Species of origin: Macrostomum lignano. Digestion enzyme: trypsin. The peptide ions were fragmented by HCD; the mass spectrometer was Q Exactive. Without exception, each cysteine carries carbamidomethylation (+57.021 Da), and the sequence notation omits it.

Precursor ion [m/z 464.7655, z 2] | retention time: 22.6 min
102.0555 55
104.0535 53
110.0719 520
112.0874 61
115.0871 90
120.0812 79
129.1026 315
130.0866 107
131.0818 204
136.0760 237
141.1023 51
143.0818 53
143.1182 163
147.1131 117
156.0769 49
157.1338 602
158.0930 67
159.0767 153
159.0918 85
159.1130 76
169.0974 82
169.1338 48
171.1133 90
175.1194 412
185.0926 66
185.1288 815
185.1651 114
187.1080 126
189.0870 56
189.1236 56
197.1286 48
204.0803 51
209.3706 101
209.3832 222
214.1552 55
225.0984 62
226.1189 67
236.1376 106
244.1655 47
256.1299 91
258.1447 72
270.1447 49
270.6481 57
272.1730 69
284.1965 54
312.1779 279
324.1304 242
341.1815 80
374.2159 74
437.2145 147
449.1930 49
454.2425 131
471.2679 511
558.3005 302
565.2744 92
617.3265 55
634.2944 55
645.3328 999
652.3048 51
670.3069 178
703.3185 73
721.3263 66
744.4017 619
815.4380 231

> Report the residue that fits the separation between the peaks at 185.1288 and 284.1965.
Gap of 99.0677 observed, consistent with residue mass 99.0684 for valine (V).

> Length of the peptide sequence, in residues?
Residue count: 10.

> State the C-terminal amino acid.
R (arginine).

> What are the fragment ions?
175.1194 -> y1 +R, 374.2159 -> y4 +GAA, 471.2679 -> y5 +P, 236.1376 -> y5(2+), 558.3005 -> y6 +S, 645.3328 -> y7 +S, 744.4017 -> y8 +V, 815.4380 -> y9 +A, 185.1288 -> b2 +LA, 284.1965 -> b3 +V, 158.0930 -> y1-NH3, 454.2425 -> y5-NH3, 270.6481 -> y6-H2O(2+), 157.1338 -> a2, 115.0871 -> internal AA-CO, 143.0818 -> internal AA, 143.1182 -> internal AV-CO, 159.1130 -> internal VS-CO, 169.0974 -> internal VS-H2O, 171.1133 -> internal AV, 185.0926 -> internal SP, 187.1080 -> internal VS, 226.1189 -> internal PGA, 258.1447 -> internal AVS, 112.0874 -> imm(R-NH3)

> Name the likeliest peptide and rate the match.
LAVSSPGAAR
ID confidence: almost certain

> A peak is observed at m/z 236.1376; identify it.
The peak at m/z 236.1376 comes from y5(2+), that is, the last 5 residues (PGAAR), charge 2+.

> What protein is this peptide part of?
NADH-ubiquinone oxidoreductase 75 kDa subunit, mitochondrial (BOX15_Mlig014412g2, A0A267G7E3), residues 626 to 635 (other genes whose proteins hold it: 4).

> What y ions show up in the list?
y1, y4, y5, y6, y7, y8 and y9.

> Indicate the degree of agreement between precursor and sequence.
Theory gives m/z 464.7642; the error is then +2.9 ppm.